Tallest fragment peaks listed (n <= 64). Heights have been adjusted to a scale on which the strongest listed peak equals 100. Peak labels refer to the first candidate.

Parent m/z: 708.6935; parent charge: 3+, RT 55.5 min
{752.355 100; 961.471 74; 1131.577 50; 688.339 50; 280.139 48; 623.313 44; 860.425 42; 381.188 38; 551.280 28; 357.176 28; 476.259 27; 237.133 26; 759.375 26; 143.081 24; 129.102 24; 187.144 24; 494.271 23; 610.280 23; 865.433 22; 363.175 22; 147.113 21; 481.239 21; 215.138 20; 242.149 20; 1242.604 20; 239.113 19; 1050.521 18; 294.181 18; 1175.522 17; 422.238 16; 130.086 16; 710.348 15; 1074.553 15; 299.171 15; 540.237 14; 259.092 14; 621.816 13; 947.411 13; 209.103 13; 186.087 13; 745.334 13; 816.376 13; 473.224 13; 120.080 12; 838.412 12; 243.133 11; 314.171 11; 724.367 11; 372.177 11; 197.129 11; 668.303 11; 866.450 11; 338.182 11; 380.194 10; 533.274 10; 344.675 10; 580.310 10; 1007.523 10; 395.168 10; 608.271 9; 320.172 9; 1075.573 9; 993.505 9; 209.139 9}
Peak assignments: 752.355 b(6)+, 961.471 y(8)+, 1131.577 y(10)+, 688.339 y(5)+, 280.139 b(2)+, 623.313 b(5)+, 860.425 y(7)+, 381.188 b(3)+, 551.280 y(4)+, 476.259 b(4)-H2O+, 759.375 y(6)+, 143.081 b(1)+, 129.102 y(1)-H2O+, 187.144 int TI-CO, 494.271 b(4)+, 865.433 b(7)+, 363.175 b(3)-H2O+, 147.113 y(1)+, 481.239 y(8)++, 215.138 int TI, 242.149 int IQ, 1242.604 y(11)-NH3+, 239.113 int HT, 1050.521 b(9)+, 294.181 y(2)+, 422.238 y(3)+, 130.086 y(1)-NH3+, 1074.553 y(9)+, 299.171 int IQG, 259.092 int EE, 209.103 int AH, 186.087 int QG, 473.224 int TIEE, 120.080 imm F, 243.133 int IE, 372.177 int IEE, 197.129 int TI-H2O, 380.194 y(6)++, 533.274 y(4)-H2O+, 344.675 y(5)++, 395.168 int HEQ, 993.505 b(8)+
Candidate: [Carbamyl]-VHTIEEIQGLTTAHEQFK
Match confidence: confident, 99%
Elemental formula: C93H146N26O31
Precursor mass error: -2.9 ppm
Explained intensity: 78%
Backbone bonds with an ion: 17 of 17
Source protein: Alpha-actinin-1 (ACTN1, P12814)
Protein's organism: Homo sapiens
Neutral mass: 2123.059 Da

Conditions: organism=Homo sapiens. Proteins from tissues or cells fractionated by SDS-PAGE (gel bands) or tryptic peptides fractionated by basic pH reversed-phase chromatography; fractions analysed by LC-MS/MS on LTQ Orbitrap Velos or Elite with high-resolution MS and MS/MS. Conditions of this sample: clinical group: histologically normal; time: adult; material: monocytes; extract: basic reversed-phase peptide fractionation; method: basic reversed-phase fractionation, LTQ Orbitrap Elite; fraction: 13. Fragmentation mode: HCD.